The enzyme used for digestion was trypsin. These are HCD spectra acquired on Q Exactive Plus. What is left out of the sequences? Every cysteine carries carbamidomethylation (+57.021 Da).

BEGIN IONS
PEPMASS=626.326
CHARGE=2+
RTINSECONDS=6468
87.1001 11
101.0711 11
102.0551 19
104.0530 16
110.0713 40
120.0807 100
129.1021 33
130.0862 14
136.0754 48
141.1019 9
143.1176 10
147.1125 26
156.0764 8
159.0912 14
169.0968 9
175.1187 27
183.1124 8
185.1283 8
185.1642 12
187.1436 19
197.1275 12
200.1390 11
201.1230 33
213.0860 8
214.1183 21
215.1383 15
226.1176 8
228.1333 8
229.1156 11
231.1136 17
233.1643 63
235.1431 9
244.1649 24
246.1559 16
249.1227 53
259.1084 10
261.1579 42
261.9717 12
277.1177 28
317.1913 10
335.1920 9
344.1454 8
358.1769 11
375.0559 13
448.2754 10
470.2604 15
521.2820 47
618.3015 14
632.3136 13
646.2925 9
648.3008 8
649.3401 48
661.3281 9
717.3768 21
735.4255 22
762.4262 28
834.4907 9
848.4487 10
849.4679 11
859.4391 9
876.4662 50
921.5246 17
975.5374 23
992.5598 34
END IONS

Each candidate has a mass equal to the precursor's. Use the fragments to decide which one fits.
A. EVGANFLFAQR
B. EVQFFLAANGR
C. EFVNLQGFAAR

C.

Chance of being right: 99%
Marked peaks:
* 120.0807 = imm(F)
* 249.1227 = a2
* 876.4662 = y8
* 649.3401 = y6
* 521.2820 = y5
* 277.1177 = b2
* 762.4262 = y7
* 175.1187 = y1
* 975.5374 = y9
* 102.0551 = a1
* 246.1559 = y2
* 632.3136 = y6-NH3
* 101.0711 = imm(Q)
* 358.1769 = b3-H2O
* 317.1913 = y3
* 259.1084 = b2-H2O
* 859.4391 = y8-NH3
Probable second peptide in the scan: FLASVSTVLTSK (2+, m/z 626.86): y1 147.1125, b2 261.1579, y3 335.1920, y4 448.2754, y7 735.4255, y8 834.4907, y9 921.5246, y10 992.5598